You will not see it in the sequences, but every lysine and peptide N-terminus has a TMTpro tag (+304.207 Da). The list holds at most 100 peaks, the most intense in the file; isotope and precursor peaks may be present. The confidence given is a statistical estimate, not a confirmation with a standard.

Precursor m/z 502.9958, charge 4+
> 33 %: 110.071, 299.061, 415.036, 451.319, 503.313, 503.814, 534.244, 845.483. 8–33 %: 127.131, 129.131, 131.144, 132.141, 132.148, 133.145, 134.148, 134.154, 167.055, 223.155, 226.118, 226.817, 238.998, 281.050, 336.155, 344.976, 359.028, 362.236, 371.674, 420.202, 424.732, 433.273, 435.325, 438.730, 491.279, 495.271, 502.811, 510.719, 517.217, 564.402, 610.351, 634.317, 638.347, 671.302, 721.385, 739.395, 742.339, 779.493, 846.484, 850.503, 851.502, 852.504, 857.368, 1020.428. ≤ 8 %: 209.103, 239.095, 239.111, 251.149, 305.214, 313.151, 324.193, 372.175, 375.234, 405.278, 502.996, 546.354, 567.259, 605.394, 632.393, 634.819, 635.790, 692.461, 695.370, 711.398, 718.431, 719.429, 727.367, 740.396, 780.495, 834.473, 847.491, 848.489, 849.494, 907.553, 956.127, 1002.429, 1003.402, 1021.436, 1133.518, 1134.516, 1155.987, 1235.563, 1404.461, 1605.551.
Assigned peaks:
m/z 420.202: y3
m/z 534.244: y4
m/z 671.302: y5
m/z 336.155: y5^2+
m/z 742.339: y6
m/z 371.674: y6^2+
m/z 857.368: y7
m/z 1020.428: y8
m/z 510.719: y8^2+
m/z 1133.518: y9
m/z 567.259: y9^2+
m/z 635.790: y10^2+
m/z 491.279: b2
m/z 638.347: b3
m/z 739.395: b4
m/z 438.730: b5^2+
m/z 495.271: b6^2+
m/z 634.317: b8^2+
m/z 517.217: y4-NH3
m/z 1002.429: y8-H2O
m/z 1003.402: y8-NH3
m/z 721.385: b4-H2O
m/z 610.351: a3
m/z 711.398: a4
m/z 502.996: precursor^4+
m/z 209.103: int AH
m/z 223.155: int HI-CO
m/z 239.111: int TH
m/z 251.149: int HI
m/z 110.071: imm H
m/z 305.214: tag ion
m/z 127.131: tag reporter
m/z 129.131: tag reporter
m/z 131.144: tag reporter
m/z 132.141: tag reporter
m/z 132.148: tag reporter
m/z 133.145: tag reporter
m/z 134.148: tag reporter
m/z 134.154: tag reporter
m/z 372.175: y6^2+ isotope
m/z 634.819: b8^2+ isotope
m/z 740.396: b4 isotope
m/z 1021.436: y8 isotope
m/z 1134.516: y9 isotope
Likeliest peptide: EGFTHIYDAHNNMR (prob. 0.98)
Chemical formula: C81[13C]7H130N24[15N]2O26S
Monoisotopic mass: 2007.9546 Da
Precursor error: -0.2 ppm
Explained intensity: 45%
Cleavages seen: 10 of 13
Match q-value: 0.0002
Protein match: Heptosyltransferase (Bd2366, Q6MKM2)
Protein positions: 84-97
Organism: Bdellovibrio bacteriovorus
Order taken from the database: E1-G2, N12-R14

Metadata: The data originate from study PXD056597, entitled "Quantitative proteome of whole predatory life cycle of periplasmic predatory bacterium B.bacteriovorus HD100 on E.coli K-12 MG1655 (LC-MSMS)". Organism: Bdellovibrio bacteriovorus HD100. Proteolytic enzyme: trypsin. Instrument for these spectra: Orbitrap Fusion Lumos.